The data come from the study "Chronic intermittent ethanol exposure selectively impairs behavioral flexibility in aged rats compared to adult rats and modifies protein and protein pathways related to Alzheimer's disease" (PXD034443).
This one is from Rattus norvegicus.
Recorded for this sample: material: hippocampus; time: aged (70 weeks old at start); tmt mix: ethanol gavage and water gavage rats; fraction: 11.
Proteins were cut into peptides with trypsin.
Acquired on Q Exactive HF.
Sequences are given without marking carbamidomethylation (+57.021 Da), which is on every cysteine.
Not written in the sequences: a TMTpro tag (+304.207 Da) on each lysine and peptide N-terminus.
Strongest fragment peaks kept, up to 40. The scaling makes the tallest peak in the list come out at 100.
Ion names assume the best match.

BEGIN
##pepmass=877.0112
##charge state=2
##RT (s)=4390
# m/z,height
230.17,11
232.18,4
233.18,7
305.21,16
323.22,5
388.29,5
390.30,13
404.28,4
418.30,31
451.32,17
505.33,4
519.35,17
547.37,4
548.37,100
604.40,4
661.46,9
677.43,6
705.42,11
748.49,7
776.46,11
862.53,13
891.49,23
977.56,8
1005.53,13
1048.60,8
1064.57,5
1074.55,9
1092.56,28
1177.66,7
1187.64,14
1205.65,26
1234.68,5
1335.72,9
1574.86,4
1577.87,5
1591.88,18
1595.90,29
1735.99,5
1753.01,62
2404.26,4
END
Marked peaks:
- 451.32: y1
- 548.37: y2
- 661.46: y3
- 748.49: y4
- 862.53: y5
- 977.56: y6
- 1048.60: y7
- 1234.68: y8
- 1335.72: y9
- 418.30: b1
- 519.35: b2
- 705.42: b3
- 776.46: b4
- 891.49: b5
- 1005.53: b6
- 1092.56: b7
- 1205.65: b8
- 1074.55: b7-H2O
- 1187.64: b8-H2O
- 390.30: a1
- 677.43: a3
- 1064.57: a7
- 1177.66: a8
- 1753.01: p
- 305.21: tag ion
Proposed peptide: ITWADNSLPK, confident, 99%
PTMs: only the fixed ones; Matched intensity: 81%; Cleavages seen: 9 of 9; Source protein: Neogenin (Neo1, P97603); Location: 841-850; Residues the ladder does not order: none